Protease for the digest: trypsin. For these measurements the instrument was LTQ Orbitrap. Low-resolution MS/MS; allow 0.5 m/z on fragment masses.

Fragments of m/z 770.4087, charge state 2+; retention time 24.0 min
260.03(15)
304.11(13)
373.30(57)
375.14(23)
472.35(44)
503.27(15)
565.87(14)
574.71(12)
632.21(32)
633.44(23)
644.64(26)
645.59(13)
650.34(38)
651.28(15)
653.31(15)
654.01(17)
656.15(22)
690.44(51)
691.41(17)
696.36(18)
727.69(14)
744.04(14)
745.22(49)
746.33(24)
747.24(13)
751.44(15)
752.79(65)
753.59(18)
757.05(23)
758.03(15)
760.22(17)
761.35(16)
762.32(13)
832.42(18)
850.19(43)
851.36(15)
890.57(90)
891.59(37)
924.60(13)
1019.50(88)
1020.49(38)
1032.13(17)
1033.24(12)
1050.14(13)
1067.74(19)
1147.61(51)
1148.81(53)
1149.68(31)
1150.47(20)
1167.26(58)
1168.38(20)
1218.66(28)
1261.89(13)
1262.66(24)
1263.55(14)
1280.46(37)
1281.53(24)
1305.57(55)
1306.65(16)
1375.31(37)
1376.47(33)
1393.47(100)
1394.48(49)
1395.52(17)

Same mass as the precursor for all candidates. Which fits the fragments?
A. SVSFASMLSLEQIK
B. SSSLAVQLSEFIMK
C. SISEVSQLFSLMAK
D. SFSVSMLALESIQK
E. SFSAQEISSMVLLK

SFSAQEISSMVLLK, choice E. b and y ions matched: 4 for A, 4 for B, 2 for C, 6 for D and 16 for E.

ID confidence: 99%
Interpreted peaks: 260.03 (y2), 373.30 (y3), 472.35 (y4), 690.44 (y6), 890.57 (y8), 1019.50 (y9), 1147.61 (y10), 1218.66 (y11), 1305.57 (y12), 653.31 (y12^2), 650.34 (b6), 850.19 (b8), 1167.26 (b11), 1280.46 (b12), 1393.47 (b13), 304.11 (b3-H2O), 375.14 (b4-H2O), 503.27 (b5-H2O), 632.21 (b6-H2O), 832.42 (b8-H2O), 1262.66 (b12-H2O), 651.28 (b6 iso1), 691.41 (y6 iso1), 851.36 (b8 iso1), 891.59 (y8 iso1), 1020.49 (y9 iso1), 1168.38 (b11 iso1), 1281.53 (b12 iso1), 1306.65 (y12 iso1), 1394.48 (b13 iso1)